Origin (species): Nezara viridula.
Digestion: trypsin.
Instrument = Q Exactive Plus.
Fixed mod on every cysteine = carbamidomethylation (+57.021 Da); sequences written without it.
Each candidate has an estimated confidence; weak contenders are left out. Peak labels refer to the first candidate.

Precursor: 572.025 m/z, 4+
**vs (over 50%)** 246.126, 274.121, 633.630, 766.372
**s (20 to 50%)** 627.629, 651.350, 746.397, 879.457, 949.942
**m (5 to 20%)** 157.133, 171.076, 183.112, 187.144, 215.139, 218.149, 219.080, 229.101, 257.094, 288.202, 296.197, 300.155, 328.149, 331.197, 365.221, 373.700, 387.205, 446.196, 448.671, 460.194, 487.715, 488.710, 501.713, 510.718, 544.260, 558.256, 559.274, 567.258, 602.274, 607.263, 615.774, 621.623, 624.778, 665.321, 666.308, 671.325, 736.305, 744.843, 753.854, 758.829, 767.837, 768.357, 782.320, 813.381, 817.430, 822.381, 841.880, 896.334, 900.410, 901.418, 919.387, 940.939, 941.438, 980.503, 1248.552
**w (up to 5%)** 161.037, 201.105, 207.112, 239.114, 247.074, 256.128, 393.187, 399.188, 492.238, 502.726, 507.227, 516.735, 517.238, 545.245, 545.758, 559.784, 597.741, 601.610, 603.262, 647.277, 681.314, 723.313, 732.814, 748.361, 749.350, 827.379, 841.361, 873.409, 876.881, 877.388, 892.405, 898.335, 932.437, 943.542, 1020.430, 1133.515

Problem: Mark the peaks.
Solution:
m/z 218.15: y2 +AK
m/z 365.22: y3 +F
m/z 183.11: y3++
m/z 651.35: y7
m/z 766.37: y8 +N(deam)
m/z 879.46: y9 +L
m/z 980.50: y10 +T
m/z 753.85: y15++
m/z 822.38: y16++ +H
m/z 901.42: y18++ +GT
m/z 949.94: y19++ +P
m/z 633.63: y19+++
m/z 671.33: y20+++ +I
m/z 274.12: b2 +IC
m/z 387.21: b3 +I
m/z 748.36: y8-H2O
m/z 749.35: y8-NH3
m/z 744.84: y15-H2O++
m/z 813.38: y16-H2O++
m/z 892.41: y18-H2O++
m/z 940.94: y19-H2O++
m/z 246.13: a2
m/z 187.14: int TL-CO
m/z 215.14: int TL
m/z 239.11: int TH
m/z 256.13: int PGT
m/z 393.19: int PGTH
m/z 507.23: int PGTHN
m/z 941.44: y19-H2O++ isotope

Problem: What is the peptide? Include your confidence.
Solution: ICIPGTHNSGMHTLN(deam)GGTAFAK
How sure: 99%
Alternatives: none

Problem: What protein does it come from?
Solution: Uncharacterized protein (NEZAVI_LOCUS3164, A0A9P0E7K1), residues 45 to 66.

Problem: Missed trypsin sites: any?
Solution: Zero missed sites.

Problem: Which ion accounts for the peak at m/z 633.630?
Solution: m/z: 633.630 | Ion: y19+++ | Description: the last 19 residues (PGTHNSGMHTLNGGTAFAK), charge 3+

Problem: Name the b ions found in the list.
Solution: b2 and b3.